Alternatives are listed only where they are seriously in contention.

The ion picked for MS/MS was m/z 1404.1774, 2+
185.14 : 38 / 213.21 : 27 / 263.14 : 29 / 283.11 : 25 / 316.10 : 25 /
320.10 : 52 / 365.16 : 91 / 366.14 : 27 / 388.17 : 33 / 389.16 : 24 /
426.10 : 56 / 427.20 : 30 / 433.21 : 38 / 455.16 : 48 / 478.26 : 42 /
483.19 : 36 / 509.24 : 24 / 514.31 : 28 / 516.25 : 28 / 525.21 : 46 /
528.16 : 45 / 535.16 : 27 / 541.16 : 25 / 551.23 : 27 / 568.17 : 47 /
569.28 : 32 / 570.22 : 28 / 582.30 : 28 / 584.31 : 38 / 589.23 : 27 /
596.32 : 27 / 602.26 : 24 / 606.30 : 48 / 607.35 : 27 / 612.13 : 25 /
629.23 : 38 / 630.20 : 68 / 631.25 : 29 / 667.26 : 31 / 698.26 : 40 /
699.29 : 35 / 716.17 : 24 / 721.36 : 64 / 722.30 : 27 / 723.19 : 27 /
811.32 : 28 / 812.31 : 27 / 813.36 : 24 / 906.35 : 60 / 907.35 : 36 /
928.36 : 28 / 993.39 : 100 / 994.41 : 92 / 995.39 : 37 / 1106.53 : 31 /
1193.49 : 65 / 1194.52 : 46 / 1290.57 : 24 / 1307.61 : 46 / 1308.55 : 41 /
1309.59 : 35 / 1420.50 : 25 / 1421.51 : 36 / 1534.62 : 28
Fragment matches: y3 = 365.16, y4 = 478.26, y5 = 606.30, y6 = 721.36, y8 = 906.35, y9 = 993.39, y10 = 1106.53, y11 = 1193.49, y12 = 1307.61, b2 = 213.21, y5-NH3 = 589.23, y12-NH3 = 1290.57, b5-H2O = 514.31, a2 = 185.14, y3 13C = 366.14, y6 13C = 722.30, y8 13C = 907.35, y11 13C = 1194.52, y12 13C = 1308.55
Top hit: VIGFDYFDTESLLNSLSGQDQISMK [confident]
Monoisotopic mass: 2806.3371 Da | Precursor mass error: +1.1 ppm | Cleavages seen: 10 of 24 | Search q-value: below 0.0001 | Precursor neutral mass: 2806.340 Da

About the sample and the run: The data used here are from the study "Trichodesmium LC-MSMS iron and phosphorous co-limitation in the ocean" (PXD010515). Biological source: Trichodesmium erythraeum IMS101. Sample conditions: strain: IMS101. Protein digestion was performed with trypsin. For these measurements the instrument was Orbitrap Fusion. The fragment scans are low resolution (about ±0.5 m/z).